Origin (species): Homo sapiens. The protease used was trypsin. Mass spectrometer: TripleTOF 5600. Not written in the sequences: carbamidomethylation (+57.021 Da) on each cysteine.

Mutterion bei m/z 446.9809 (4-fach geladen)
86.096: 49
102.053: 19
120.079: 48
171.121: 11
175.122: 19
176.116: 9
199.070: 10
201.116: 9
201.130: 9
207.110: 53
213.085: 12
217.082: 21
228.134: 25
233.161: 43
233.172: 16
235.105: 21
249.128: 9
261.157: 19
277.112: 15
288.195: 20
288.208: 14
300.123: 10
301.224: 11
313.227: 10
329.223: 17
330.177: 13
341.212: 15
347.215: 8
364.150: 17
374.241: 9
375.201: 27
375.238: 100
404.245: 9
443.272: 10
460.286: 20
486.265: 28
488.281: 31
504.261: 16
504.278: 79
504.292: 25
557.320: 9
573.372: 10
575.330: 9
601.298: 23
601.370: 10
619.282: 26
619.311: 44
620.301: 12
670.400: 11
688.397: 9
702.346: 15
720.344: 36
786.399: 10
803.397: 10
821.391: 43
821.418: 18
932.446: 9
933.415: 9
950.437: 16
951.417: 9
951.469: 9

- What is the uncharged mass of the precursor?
  1783.894 Da = 4 × (m/z − 1.00728).

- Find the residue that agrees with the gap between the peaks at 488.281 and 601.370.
  For a gap of 113.089, the match is leucine or isoleucine (L/I), with residue mass 113.084.

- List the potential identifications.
  LFIGGLSFETTDESLR, 99%

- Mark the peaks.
  y3 = 375.238 | y4 = 504.278 | SF-CO internal = 207.110 | immonium L/I = 86.096 | immonium F = 120.079 | y5 = 619.311 | y7 = 821.391 | a2 = 233.161 | y6 = 720.344 | b5 = 488.281 | y4-H2O = 486.265 | FIGG internal = 375.201 | IGG internal = 228.134 | y5-H2O = 601.298 | TD internal = 217.082 | SF internal = 235.105 | a5 = 460.286 | y1 = 175.122 | b2 = 261.157 | SFE internal = 364.150 | y8 = 950.437 | y6-H2O = 702.346 | y2 = 288.208 | b7-H2O = 670.400 | y7-H2O = 803.397 | a6 = 573.372 | b6 = 601.370 | TD-H2O internal = 199.070 | y8-H2O = 932.446 | b3 = 374.241 | b7 = 688.397 | y8-NH3 = 933.415

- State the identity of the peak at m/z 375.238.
  At m/z 375.238: y3, corresponding to the last 3 residues (SLR), charge 1+.

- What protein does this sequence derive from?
  Heterogeneous nuclear ribonucleoprotein A1 (HNRNPA1, P09651), residues 16 to 31 (other genes whose proteins hold it: 2).

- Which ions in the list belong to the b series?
  b2, b3, b5, b6 and b7.